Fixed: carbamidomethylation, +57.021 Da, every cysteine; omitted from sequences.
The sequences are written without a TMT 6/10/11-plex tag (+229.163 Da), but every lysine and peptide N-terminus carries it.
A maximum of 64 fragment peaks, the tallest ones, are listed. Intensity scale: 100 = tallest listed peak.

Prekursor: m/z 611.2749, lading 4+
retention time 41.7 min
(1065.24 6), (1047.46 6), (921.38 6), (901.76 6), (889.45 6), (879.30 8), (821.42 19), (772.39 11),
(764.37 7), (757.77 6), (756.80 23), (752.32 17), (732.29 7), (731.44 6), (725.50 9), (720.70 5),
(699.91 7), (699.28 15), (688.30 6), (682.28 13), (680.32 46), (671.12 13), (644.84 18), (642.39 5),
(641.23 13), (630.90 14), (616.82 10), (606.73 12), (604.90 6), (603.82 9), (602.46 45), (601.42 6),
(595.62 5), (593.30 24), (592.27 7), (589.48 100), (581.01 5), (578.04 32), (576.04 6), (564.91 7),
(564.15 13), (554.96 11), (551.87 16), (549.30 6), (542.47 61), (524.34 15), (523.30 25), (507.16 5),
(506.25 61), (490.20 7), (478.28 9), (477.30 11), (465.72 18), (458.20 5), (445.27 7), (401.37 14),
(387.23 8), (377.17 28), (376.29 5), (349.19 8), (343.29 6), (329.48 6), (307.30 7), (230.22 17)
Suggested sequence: NCHCEDGWAPPHCDTK - 0.99
Mods: only the fixed ones | Elemental formula: C96[13C]8H154N28[15N]2O32S3 | Cleavages seen: 12 of 15 | Species: Mus musculus | Measured neutral mass: 2441.070 Da
Explained peaks:
y1	376.29
y2	477.30
y3	592.27
y4	752.32
y5	889.45
y5^2	445.27
y7^2	542.47
y8^2	578.04
y9^2	671.12
y10^2	699.28
y11^2	756.80
y12^2	821.42
b3	641.23
b4^2	401.37
b5^2	465.72
b6^2	523.30
b7^2	551.87
b8^2	644.84
b9^2	680.32
precursor-H2O^4	606.73
b3+i	642.39

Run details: The biological material was derived from Mus musculus. The proteins underwent trypsin digestion. How were the ions fragmented? By CID. Fragment m/z values are accurate only to about 0.5.